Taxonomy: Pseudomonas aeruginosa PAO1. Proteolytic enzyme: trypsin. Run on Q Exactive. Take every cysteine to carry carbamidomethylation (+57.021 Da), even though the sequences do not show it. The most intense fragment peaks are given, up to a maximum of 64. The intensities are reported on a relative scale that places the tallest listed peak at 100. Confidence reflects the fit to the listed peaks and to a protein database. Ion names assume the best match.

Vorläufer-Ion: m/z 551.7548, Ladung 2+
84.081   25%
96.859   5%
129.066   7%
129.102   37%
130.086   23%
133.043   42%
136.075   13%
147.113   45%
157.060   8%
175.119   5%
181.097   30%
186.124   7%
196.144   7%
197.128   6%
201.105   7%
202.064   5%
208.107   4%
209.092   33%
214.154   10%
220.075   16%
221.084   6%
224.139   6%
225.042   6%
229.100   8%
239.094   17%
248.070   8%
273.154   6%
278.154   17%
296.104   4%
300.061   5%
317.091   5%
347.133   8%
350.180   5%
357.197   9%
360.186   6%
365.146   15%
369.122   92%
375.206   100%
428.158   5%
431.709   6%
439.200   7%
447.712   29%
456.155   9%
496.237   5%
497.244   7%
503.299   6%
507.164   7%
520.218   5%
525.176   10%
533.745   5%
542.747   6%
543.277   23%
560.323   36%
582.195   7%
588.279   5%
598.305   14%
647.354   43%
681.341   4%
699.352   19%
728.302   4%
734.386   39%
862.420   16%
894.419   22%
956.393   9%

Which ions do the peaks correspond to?
y1 = 147.113, y2 = 278.154, y3 = 375.206, y4 = 503.299, y5 = 560.323, y6 = 647.354, y7 = 734.386, y8 = 894.419, y8 2+ = 447.712, y9 2+ = 496.237, b2 = 209.092, b3 = 369.122, b4 = 456.155, b7 = 728.302, b9 = 956.393, y1-H2O = 129.102, y1-NH3 = 130.086, y3-H2O = 357.197, y8-NH3 2+ = 439.200, b5-H2O = 525.176, b6-H2O = 582.195, a2 = 181.097, a4 = 428.158, precursor-H2O 2+ = 542.747, internal GK = 186.124, internal PM-CO = 201.105, internal CS-CO = 220.075, internal PM = 229.100, internal CS = 248.070, internal SGK = 273.154, internal SSGK = 360.186, K-NH3 immonium = 84.081, C(cam) immonium = 133.043

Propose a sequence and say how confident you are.
[-17.0265]-QPCSSGKPMK
Confidence: confident
Other contenders: none

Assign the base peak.
The signal at m/z 375.206 is annotated y3: the last 3 residues (PMK), charge 1+.

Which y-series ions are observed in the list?
y1, y2, y3, y4, y5, y6, y7, y8 and y9.

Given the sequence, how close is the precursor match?
That is an error of +0.3 ppm, since the calculated m/z is 551.7546.

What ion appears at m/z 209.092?
For m/z 209.092, the assignment is b2: the first 2 residues (QP), charge 1+.